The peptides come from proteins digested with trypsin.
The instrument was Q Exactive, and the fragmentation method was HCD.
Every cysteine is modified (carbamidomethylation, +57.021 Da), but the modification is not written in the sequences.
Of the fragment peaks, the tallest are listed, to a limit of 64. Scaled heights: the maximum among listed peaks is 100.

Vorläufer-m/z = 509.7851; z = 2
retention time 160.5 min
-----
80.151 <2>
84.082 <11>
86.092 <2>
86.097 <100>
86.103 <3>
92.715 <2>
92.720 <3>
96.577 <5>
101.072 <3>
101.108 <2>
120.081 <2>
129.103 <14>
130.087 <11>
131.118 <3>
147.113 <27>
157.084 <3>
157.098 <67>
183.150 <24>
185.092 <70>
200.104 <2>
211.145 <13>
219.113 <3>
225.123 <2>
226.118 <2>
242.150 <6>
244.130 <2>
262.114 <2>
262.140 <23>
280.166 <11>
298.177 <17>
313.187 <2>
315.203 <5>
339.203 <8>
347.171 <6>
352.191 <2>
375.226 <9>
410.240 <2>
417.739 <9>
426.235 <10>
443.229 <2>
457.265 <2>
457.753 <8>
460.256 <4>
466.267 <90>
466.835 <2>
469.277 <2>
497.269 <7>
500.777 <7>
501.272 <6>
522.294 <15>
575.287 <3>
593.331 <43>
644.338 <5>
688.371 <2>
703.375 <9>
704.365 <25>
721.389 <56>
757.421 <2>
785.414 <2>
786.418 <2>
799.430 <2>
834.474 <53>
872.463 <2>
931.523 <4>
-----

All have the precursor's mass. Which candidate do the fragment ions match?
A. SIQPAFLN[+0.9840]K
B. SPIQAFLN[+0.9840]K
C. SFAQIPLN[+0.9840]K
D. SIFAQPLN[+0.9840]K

B, SPIQAFLN[+0.9840]K. Per candidate, the matched b and y ions number 12 for A, 16 for B, 8 for C and 8 for D.

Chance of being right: 99%
Interpreted peaks: 84.082 is imm. K-NH3 | 86.097 is imm. L/I | 101.072 is imm. Q | 101.108 is imm. K | 120.081 is imm. F | 129.103 is y1-H2O | 130.087 is y1-NH3 | 147.113 is y1 | 157.098 is a2 | 183.150 is int(PI-CO) | 185.092 is b2 | 200.104 is int(QA) | 211.145 is int(PI) | 219.113 is int(AF) | 242.150 is int(IQ) | 244.130 is y2-H2O | 262.140 is y2 | 280.166 is b3-H2O | 298.177 is b3 | 313.187 is int(IQA) | 339.203 is int(PIQ) | 347.171 is int(QAF) | 375.226 is y3 | 410.240 is int(PIQA) | 417.739 is y7++ | 426.235 is b4 | 457.753 is y8-NH3++ | 460.256 is int(IQAF) | 466.267 is y8++ | 469.277 is a5 | 497.269 is b5 | 500.777 is precursor-H2O++ | 501.272 is precursor-NH3++ | 522.294 is y4 | 593.331 is y5 | 644.338 is b6 | 704.365 is y6-NH3 | 721.389 is y6 | 757.421 is b7 | 834.474 is y7 | 931.523 is y8